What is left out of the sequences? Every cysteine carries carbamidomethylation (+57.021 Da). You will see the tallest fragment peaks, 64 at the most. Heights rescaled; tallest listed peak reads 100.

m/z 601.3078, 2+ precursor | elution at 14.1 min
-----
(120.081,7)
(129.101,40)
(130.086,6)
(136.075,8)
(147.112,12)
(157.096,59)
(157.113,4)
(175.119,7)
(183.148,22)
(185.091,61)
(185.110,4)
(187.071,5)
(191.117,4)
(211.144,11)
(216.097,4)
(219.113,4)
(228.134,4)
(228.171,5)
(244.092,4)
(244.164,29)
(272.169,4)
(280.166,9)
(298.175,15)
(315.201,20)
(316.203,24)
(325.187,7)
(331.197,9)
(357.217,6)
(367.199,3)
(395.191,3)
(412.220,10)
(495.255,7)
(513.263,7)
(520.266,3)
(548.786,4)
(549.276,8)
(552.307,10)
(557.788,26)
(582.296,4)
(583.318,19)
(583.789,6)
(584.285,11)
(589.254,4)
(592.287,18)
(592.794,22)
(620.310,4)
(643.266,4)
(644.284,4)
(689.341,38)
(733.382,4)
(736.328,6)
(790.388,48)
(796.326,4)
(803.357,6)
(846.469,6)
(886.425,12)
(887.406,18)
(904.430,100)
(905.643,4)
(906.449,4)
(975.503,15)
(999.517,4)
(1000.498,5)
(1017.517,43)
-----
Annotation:
y1 147.112
y2 244.164
y3 331.197
y7 689.341
y8 790.388
y9 904.430
y10 1017.517
y11^2 557.788
b2 185.091
b3 298.175
b4 412.220
b5 513.263
y1-H2O 129.101
y1-NH3 130.086
y9-H2O 886.425
y9-NH3 887.406
y10-NH3 1000.498
y11-H2O^2 548.786
y11-NH3^2 549.276
b3-H2O 280.166
b4-NH3 395.191
b5-H2O 495.255
a2 157.096
precursor-NH3^2 592.794
int PI-CO 183.148
int PI 211.144
int NT 216.097
int IN 228.134
int PIN 325.187
Shortlist:
1. SPINTSPSSSPK (98%)
Mods: none
Chemical formula: C50H84N14O20
Precursor mass error: +2.0 ppm
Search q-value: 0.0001
Source protein: Protein Phosphatase Four Regulatory subunit (ppfr-2, P91198)
Residues: 296-307
Species: Caenorhabditis elegans
Residues the ladder does not order: S6-S9

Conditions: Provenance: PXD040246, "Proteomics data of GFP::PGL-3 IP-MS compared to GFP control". Sample organism: Caenorhabditis elegans. The sample: material: embryos; treatment: heat stress (26 °C); extract: GFP-Trap immunoprecipitation. The proteins underwent trypsin digestion. Setup: Orbitrap Exploris 480, HCD.